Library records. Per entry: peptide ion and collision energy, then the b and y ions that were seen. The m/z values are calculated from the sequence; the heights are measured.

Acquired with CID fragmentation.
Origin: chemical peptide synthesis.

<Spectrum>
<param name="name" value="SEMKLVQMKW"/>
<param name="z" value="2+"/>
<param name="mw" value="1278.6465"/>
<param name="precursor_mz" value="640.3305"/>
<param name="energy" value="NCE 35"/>
<peak_mz>205.0972 217.0819 333.1921 348.1224 464.2326 466.7729 476.2173 532.2932 538.2856 589.3014 592.2912 596.8145 688.3698 691.3596 804.4437 816.4284 932.5386 947.4689 1063.5791 1075.5638</peak_mz>
<rel_int>214 71 143 71 190 71 95 999 785 190 238 48 404 214 309 285 119 619 95 666</rel_int>
<label>"y1" "b2" "y2" "b3" "y3" "y7^2+" "b4" "y8^2+" "b9^2+" "b5" "y4" "y9^2+" "b6" "y5" "y6" "b7" "y7" "b8" "y8" "b9"</label>
</Spectrum>

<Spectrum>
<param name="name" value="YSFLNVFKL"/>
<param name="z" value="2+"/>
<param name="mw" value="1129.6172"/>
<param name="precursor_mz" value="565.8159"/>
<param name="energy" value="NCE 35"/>
<peak_mz>251.1026 260.1969 367.2340 398.1711 407.2653 440.7682 484.2842 500.2686 506.3337 511.2551 620.3766 625.2980 724.3665 733.4607 871.4349 880.5291 967.5612 999.5298</peak_mz>
<rel_int>209 358 30 104 418 194 209 418 209 805 462 179 373 313 597 999 209 403</rel_int>
<label>"b2" "y2" "y6^2+" "b3" "y3" "y7^2+" "y8^2+" "b8^2+" "y4" "b4" "y5" "b5" "b6" "y6" "b7" "y7" "y8" "b8"</label>
</Spectrum>

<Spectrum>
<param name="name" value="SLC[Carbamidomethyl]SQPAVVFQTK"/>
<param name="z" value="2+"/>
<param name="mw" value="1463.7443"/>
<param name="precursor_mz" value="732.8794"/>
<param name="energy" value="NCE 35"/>
<peak_mz>248.1605 361.1540 376.2191 448.1860 523.2875 552.8060 576.2446 622.3559 632.8214 673.2974 689.3634 721.4243 744.3345 792.4614 843.4029 889.5142 942.4713 1017.5728 1089.5398 1104.6047 1217.5983 1264.6354 1318.6460</peak_mz>
<rel_int>20 60 110 30 210 20 210 300 390 30 50 60 10 30 170 999 130 80 30 130 30 20 30</rel_int>
<label>"y2" "b3" "y3" "b4" "y4" "y10^2+" "b5" "y5" "y11^2+" "b6" "y12^2+" "y6" "b7" "y7" "b8" "y8" "b9" "y9" "b10" "y10" "b11" "y11" "b12"</label>
</Spectrum>

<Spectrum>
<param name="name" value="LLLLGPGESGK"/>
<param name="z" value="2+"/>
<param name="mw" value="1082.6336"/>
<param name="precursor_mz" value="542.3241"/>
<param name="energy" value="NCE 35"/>
<peak_mz>227.1754 291.1663 316.1559 340.2595 420.2089 429.2400 453.3435 477.2303 485.7820 510.3650 574.2831 631.3046 664.4392 744.3887 793.4818 857.4727 970.5568</peak_mz>
<rel_int>280 30 10 380 30 210 260 20 50 150 250 999 20 390 40 539 20</rel_int>
<label>"b2" "y3" "y7^2+" "b3" "y4" "y9^2+" "b4" "y5" "y10^2+" "b5" "y6" "y7" "b7" "y8" "b8" "y9" "y10"</label>
</Spectrum>

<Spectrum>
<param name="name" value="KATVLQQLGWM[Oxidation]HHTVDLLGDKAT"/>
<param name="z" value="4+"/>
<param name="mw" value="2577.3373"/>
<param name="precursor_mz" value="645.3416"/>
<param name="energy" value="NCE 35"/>
<peak_mz>200.1394 257.1734 301.1870 302.6687 319.1976 321.2027 359.2107 385.2320 400.2554 434.2245 441.7740 485.2416 491.2460 513.3395 516.7822 547.2681 549.9523 563.3244 566.2753 582.9751 585.3117 604.3301 621.3174 636.8421 653.8411 659.0121 689.3423 696.7068 715.7140 717.4141 727.0370 727.3588 754.0563 760.0598 769.4567 773.9010 793.7424 796.7546 817.4214 820.3985 824.4249 832.4411 848.9092 873.9590 882.5407 905.4512 931.5095 939.5622 969.4805 988.0145 1032.5571 1033.5099 1044.5566 1073.0673 1090.0519 1130.5808</peak_mz>
<rel_int>10 20 40 30 30 60 10 60 70 30 40 30 450 130 20 40 130 20 80 150 20 320 659 400 60 400 20 270 60 120 110 70 260 80 220 30 260 220 829 370 30 220 999 60 40 310 200 30 70 320 10 20 40 20 20 70</rel_int>
<label>"b2" "b5^2+" "b3" "y6^2+" "y3" "b6^2+" "y7^2+" "b7^2+" "b4" "y4" "b8^2+" "y13^3+" "y5" "b5" "y10^2+" "y14^3+" "b14^3+" "b10^2+" "y15^3+" "b15^3+" "y11^2+" "y6" "b16^3+" "b11^2+" "y12^2+" "b17^3+" "y18^3+" "b18^3+" "b19^3+" "y7" "y19^3+" "y13^2+" "b20^3+" "y20^3+" "b7" "b13^2+" "y21^3+" "b21^3+" "y22^3+" "y14^2+" "b14^2+" "y8" "y15^2+" "b15^2+" "b8" "y16^2+" "y9" "b9" "y17^2+" "b17^2+" "y10" "y18^2+" "b18^2+" "b19^2+" "y19^2+" "b20^2+"</label>
</Spectrum>

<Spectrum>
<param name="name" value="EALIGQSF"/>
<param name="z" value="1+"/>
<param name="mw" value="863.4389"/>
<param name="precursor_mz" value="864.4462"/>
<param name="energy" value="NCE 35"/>
<peak_mz>314.1711 381.1768 427.2551 438.1983 484.2766 551.2824 612.3351 664.3665 699.3672</peak_mz>
<rel_int>100 210 160 190 70 579 569 559 999</rel_int>
<label>"b3" "y3" "b4" "y4" "b5" "y5" "b6" "y6" "b7"</label>
</Spectrum>

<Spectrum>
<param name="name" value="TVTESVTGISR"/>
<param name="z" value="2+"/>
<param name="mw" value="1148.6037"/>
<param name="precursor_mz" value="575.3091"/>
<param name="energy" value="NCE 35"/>
<peak_mz>175.1190 201.1234 262.1510 302.1711 316.6899 375.2350 424.7273 431.2137 432.2565 475.2511 518.2457 524.7853 533.3042 617.3141 632.3726 718.3618 719.4046 775.3832 848.4472 888.4673 949.4949 975.4993</peak_mz>
<rel_int>150 90 490 70 20 300 30 60 999 250 180 50 210 60 80 170 150 100 919 220 260 70</rel_int>
<label>"y1" "b2" "y2" "b3" "y6^2+" "y3" "y8^2+" "b4" "y4" "y9^2+" "b5" "y10^2+" "y5" "b6" "y6" "b7" "y7" "b8" "y8" "b9" "y9" "b10"</label>
</Spectrum>

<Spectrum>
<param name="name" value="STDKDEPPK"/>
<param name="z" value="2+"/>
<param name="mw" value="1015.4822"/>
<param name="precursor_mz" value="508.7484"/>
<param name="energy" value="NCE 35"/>
<peak_mz>147.1128 189.0870 216.6081 244.1656 304.1139 338.6429 341.2183 357.1951 387.1692 414.7085 432.2089 435.6956 465.2324 470.2609 547.2358 585.2878 676.2784 713.3828 773.3312 828.4098 870.3840</peak_mz>
<rel_int>21 93 41 268 51 62 999 82 41 247 134 93 237 618 679 237 731 113 134 185 62</rel_int>
<label>"y1" "b2" "b4^2+" "y2" "b3" "b6^2+" "y3" "y6^2+" "b7^2+" "y7^2+" "b4" "b8^2+" "y8^2+" "y4" "b5" "y5" "b6" "y6" "b7" "y7" "b8"</label>
</Spectrum>

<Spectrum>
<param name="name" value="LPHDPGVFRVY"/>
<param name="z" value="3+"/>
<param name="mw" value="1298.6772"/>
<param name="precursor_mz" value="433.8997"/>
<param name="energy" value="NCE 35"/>
<peak_mz>182.0812 211.1441 232.1186 281.1496 292.6632 309.1557 342.1974 348.2030 358.6899 419.2345 437.2507 463.2299 476.7480 510.2747 545.2775 560.2827 584.3191 593.8038 617.3042 683.3875 716.3726 740.4090 837.4617</peak_mz>
<rel_int>140 40 140 50 260 70 140 40 190 819 10 390 20 80 60 150 999 340 170 90 120 20 60</rel_int>
<label>"y1" "b2" "b4^2+" "y2" "y4^2+" "b6^2+" "y5^2+" "b3" "b7^2+" "y7^2+" "y3" "b4" "y8^2+" "b9^2+" "y9^2+" "b5" "y4" "y10^2+" "b6" "y5" "b7" "y6" "y7"</label>
</Spectrum>